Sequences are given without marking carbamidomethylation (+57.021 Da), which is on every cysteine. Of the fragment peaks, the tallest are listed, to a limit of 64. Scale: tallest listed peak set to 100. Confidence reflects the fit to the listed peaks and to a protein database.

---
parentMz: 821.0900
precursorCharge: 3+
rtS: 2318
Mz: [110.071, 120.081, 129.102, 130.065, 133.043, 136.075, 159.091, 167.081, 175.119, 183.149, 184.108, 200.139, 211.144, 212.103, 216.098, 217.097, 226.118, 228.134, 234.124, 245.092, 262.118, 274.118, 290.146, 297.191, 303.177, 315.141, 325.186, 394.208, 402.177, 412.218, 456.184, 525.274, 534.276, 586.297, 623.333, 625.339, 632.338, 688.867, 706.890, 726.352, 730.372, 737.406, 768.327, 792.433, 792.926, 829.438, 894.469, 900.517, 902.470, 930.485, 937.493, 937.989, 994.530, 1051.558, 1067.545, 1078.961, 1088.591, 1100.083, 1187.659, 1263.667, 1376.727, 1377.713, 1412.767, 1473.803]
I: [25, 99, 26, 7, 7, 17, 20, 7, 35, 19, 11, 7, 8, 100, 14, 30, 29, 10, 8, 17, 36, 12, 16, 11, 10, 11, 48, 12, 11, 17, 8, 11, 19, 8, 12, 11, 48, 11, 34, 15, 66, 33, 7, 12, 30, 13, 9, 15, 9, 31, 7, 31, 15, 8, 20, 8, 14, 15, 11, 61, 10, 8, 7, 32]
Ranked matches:
1. FNPNISWQPIPVHTVPITEDR selected as M+1 (confidence 0.90)
Elemental formula: C113H170N30O32; Calculated mass: 2459.2597 Da; From protein: Lysosomal acid phosphatase (ACP2, P11117); Protein's organism: Homo sapiens; Precursor neutral mass: 2460.248 Da (M+1 peak); Order taken from the database: F1-N2, W7-Q8, P9-I10, P11-V12, P16-E19
Marked peaks: internal NP (212.103), immonium F (120.081), y6+ (730.372), y11+ (1263.667), internal PNI (325.186), y11++ (632.338), b2+ (262.118), y1+ (175.119), y13++ (737.406), y13+ (1473.803), y16++ (937.989), y8+ (930.485), y14-NH3++ (792.926), internal QP (226.118), immonium H (110.071), y9+ (1067.545), immonium W (159.091), y9++ (534.276), internal PI-CO (183.149), b2-NH3+ (245.092), internal PNIS (412.218), y2+ (290.146), internal PNISWQ (726.352), y17++ (994.530), y19++ (1100.083), y7+ (829.438), internal SW (274.118), y14-H2O++ (792.433), y11-H2O++ (623.333), y9-H2O++ (525.274), internal SWQ (402.177), internal NP-CO (184.108), internal NI (228.134), y15++ (894.469), y18++ (1051.558), internal PI (211.144), b4-NH3+ (456.184), a2+ (234.124), b5+ (586.297), internal NI-CO (200.139)

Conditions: Taxon: Homo sapiens. The study characterises the normal human urinary proteome and endogenous peptidome as a reference for biomarker discovery. Urine from six healthy individuals was separated by ultrafiltration into a protein fraction and an endogenous peptide fraction, which were each fractionated and analysed by LC-MS/MS in duplicate injections. Recorded for this sample: material: urine; clinical group: healthy; extract: protein fraction (ultrafiltration retentate, digested); fraction: fraction 6; method: LC-MS/MS, Q Exactive. How were the ions fragmented? By HCD.